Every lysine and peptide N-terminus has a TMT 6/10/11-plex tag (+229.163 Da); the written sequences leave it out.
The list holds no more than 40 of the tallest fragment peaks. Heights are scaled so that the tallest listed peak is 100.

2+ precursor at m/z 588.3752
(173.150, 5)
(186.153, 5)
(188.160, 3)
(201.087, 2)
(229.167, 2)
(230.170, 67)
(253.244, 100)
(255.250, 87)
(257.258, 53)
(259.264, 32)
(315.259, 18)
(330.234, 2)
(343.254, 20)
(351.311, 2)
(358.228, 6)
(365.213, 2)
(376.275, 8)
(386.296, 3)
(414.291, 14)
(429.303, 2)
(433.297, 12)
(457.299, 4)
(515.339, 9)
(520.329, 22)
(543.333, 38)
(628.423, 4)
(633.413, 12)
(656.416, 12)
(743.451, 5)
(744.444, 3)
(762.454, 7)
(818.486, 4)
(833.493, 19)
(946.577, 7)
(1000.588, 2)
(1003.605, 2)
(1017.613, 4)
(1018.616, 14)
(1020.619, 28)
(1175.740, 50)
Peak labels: 376.275 = y1; 433.297 = y2; 520.329 = y3; 633.413 = y4; 762.454 = y5; 833.493 = y6; 343.254 = b1; 414.291 = b2; 543.333 = b3; 656.416 = b4; 743.451 = b5; 744.444 = y5-18; 315.259 = a1; 386.296 = a2; 515.339 = a3; 628.423 = a4; 1175.740 = parent; 230.170 = cleaved tag
Assignment: LAEISGK [0.99]
Modifications: only the fixed ones; Calculated monoisotopic mass: 1174.7327 Da; Precursor mass error: +2.7 ppm; Share of listed intensity explained: 47%; Source protein: Phosphoglycerate kinase (KIW84_010284, A0A9D5BBA5); Organism: Pisum sativum; Order not fixed by the main ion series: none

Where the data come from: Species of origin: Lathyrus oleraceus subsp. oleraceus. Proteolytic enzyme: trypsin. The mass spectrometer used for acquisition was Q Exactive.